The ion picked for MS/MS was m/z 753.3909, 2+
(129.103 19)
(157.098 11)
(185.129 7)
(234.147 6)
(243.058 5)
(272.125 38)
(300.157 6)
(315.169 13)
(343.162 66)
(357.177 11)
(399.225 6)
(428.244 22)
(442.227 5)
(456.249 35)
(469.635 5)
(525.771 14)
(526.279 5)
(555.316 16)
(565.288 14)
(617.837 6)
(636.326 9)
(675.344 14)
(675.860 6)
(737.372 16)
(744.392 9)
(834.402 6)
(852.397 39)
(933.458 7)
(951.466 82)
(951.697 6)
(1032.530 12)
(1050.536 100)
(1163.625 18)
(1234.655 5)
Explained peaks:
234.15,y2 +SK
565.29,y5 +HGH
636.33,y6 +A
737.37,y7 +T
852.40,y8 +D
951.47,y9 +V
1050.54,y10 +V
525.77,y10(2+)
1163.63,y11 +I
1234.66,y12 +A
617.84,y12(2+)
675.34,y13(2+) +D
157.10,b2 +GV
272.13,b3 +D
343.16,b4 +A
456.25,b5 +I
555.32,b6 +V
834.40,y8-18
933.46,y9-18
1032.53,y10-18
129.10,a2
315.17,a4
744.39,prec-18(2+)
185.13,internal AI
300.16,internal DAI
399.23,internal VDAI
Peptide: GVDAIVVDTAHGHSK - 0.99
Modified residues: none
Elemental formula: C64H104N20O22
Monoisotopic mass: 1504.7634 Da
Precursor error: +2.5 ppm
Matched intensity: 90%
Cleavages seen: 10 of 14
Source protein: Inosine-5'-monophosphate dehydrogenase (guaB, A0A1M6CIL3)
Residues: 242-256
Order not shown by the fragments: G1-V2, H11-H13, S14-K15

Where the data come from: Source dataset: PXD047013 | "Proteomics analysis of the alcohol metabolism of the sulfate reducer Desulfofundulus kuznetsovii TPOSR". The sample originates from Desulfofundulus sp. TPOSR. The sample: strain: TPOSR (DSM 110707); genome: GCF_011393055.1; material: cells; treatment: lactate (20 mM) as electron donor; time: mid-exponential phase. Peptides were generated by digestion with trypsin. Instrument: Orbitrap Exploris 480, HCD.